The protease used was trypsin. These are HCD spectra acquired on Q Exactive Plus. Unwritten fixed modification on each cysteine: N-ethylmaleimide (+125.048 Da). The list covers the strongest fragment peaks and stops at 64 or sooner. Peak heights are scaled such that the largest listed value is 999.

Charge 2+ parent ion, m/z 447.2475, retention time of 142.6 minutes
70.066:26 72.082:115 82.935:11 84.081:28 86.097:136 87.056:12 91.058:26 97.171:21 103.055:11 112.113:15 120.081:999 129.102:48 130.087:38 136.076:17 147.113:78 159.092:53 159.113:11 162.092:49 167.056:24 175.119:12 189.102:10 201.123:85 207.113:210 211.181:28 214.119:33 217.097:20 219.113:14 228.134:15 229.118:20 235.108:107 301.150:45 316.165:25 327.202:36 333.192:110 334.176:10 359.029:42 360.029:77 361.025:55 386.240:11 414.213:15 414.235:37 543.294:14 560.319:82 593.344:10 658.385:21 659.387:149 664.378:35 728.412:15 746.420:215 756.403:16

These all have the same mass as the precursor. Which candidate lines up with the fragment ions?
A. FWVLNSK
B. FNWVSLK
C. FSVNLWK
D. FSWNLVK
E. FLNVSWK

C fits best. b and y ions that find a matching peak: 2 for A, 2 for B, 7 for C, 4 for D and 3 for E.

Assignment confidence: 98%
Annotation: 72.082 [imm V], 84.081 [imm K-NH3], 86.097 [imm L/I], 87.056 [imm N], 120.081 [imm F], 129.102 [y1-H2O], 130.087 [y1-NH3], 147.113 [y1], 159.092 [imm W], 207.113 [a2], 214.119 [int VN], 217.097 [b2-H2O], 228.134 [int NL], 235.108 [b2], 301.150 [int SVN], 316.165 [b3-H2O], 327.202 [int VNL], 333.192 [y2], 334.176 [b3], 414.213 [int NLW], 414.235 [int SVNL], 543.294 [b5-H2O], 560.319 [y4], 659.387 [y5], 728.412 [y6-H2O], 746.420 [y6]